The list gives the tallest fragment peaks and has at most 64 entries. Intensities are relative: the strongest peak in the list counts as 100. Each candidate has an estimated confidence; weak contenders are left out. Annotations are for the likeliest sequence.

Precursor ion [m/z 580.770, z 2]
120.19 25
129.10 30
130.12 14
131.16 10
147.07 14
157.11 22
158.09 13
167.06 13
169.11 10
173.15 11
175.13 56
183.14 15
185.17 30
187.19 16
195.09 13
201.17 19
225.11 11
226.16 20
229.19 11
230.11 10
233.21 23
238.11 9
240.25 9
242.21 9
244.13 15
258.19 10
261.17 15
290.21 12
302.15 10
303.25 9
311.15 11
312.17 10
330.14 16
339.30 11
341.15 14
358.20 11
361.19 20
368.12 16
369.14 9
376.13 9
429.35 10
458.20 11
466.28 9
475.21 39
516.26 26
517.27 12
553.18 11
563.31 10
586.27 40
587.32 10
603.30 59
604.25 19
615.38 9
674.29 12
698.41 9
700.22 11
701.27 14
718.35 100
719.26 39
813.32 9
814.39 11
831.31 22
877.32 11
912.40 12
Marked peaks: y1 +R at 175.13; y2 +D at 290.21; y3 +A at 361.19; y4 +N at 475.21; y5 +Q at 603.30; y6 +D at 718.35; y7 +L at 831.31; b2 +[Gln->pyro-Glu]-QA at 183.14; b3 +F at 330.14; y1-18 at 157.11; y4-17 at 458.20; y5-17 at 586.27; y6-17 at 701.27; y7-17 at 814.39; a3 at 302.15; immonium F at 120.19; y5-17 isotope at 587.32; y5 isotope at 604.25; y6 isotope at 719.26
Candidate sequences: {"[Gln->pyro-Glu]-QAFLDQNADR": "confident, 99%"}
PTMs: cyclisation to pyroglutamate on the N-terminus
Chemical formula: C49H73N15O18
Calculated mass: 1159.5258 Da
Explained intensity: 48%
Bonds covered: 8 of 9
Protein: Sacsin (Sacs, Q9JLC8)
Protein positions: 4368-4377
Protein's organism: Mus musculus
Measured neutral mass: 1159.525 Da

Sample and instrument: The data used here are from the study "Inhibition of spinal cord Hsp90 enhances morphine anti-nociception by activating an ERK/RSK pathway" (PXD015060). Taxonomy: Mus musculus. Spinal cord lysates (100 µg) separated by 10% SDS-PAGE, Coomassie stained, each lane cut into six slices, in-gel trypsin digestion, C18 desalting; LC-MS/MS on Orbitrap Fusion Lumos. The mass spectrometer used for acquisition was Orbitrap Fusion Lumos. Fragment m/z values are accurate only to about 0.5.